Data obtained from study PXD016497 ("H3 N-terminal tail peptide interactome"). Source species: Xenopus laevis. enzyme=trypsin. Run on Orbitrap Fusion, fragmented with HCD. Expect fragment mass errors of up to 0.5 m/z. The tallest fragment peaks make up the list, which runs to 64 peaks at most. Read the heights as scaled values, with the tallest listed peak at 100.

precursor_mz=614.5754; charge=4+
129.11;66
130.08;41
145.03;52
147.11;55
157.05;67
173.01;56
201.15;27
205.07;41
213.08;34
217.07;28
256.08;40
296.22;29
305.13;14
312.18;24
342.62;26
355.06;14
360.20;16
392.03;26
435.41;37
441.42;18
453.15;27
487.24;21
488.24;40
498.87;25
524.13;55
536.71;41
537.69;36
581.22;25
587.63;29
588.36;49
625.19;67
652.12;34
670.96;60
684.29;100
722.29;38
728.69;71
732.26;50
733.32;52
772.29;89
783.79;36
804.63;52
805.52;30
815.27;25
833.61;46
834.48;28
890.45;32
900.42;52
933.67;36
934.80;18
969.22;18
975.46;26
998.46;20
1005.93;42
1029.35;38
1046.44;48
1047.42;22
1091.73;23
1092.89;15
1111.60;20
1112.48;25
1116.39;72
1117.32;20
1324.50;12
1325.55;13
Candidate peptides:
1) ATTGDGSSILDRAVIEHNLLSASK (prob. 0.99)
Bonds covered: 14 of 23
Observed mass: 2454.272 Da
Stretches of unproven order: A1-T2, G4-D5, G6-S7, L10-R12, A13-V14, N18-L20, A22-S23
Explained peaks:
- 772.29: b9-H2O
- 129.11: y1-H2O
- 670.96: y19^3
- 173.01: b2
- 147.11: y1
- 145.03: a2
- 732.26: y7
- 833.61: y15^2
- 1005.93: y19^2
- 256.08: b3-H2O
- 435.41: y8^2
- 933.67: y17^2
- 890.45: y16^2
- 587.63: b12^2
- 217.07: y2-NH3
- 392.03: y4
- 1091.73: y21^2
- 487.24: y5-H2O
- 998.46: y9
- 1111.60: y10
- 305.13: y3